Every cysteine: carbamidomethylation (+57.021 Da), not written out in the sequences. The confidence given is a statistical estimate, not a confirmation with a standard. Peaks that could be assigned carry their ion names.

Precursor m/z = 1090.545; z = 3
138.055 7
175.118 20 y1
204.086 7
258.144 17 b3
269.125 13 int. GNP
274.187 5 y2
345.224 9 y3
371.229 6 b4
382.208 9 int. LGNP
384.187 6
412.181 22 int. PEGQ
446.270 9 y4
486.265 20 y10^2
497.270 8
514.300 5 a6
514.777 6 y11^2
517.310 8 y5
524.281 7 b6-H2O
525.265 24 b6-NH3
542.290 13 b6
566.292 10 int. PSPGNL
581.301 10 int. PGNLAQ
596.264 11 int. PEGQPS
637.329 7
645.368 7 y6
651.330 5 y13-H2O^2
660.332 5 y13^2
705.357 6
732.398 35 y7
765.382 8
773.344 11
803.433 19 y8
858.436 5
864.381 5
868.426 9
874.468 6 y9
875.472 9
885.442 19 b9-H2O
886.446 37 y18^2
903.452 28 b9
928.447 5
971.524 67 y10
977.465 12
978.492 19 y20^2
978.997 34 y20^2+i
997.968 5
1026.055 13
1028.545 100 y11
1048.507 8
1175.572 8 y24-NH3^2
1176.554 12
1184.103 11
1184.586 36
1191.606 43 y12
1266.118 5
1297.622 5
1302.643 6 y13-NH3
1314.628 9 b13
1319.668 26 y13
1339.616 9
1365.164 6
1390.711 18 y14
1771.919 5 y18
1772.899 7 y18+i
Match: SGLLGNPTYPEGQPSPGNLAQYGPAASQATAVR
Probability: 99%
Could also be: none
Mods: none
Elemental formula: C142H221N41O48
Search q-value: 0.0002
Taxon: Mus musculus
Measured neutral mass: 3268.613 Da
Stretches of unproven order: S1-L3, G5-N6, P7-Y9, P10-Q13, P14-S15, P16-L19

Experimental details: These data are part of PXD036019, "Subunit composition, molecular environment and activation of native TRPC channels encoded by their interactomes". The study covers Mus musculus and Rattus norvegicus. Experimental condition: material: brain plasma membrane-enriched fraction; genotype: TRPC1 knockout; treatment: affinity purification with anti-TRPC1 antibodies (1A+1B); extract: solubilised in ComplexioLyte CL-91. Proteolysis was carried out with trypsin.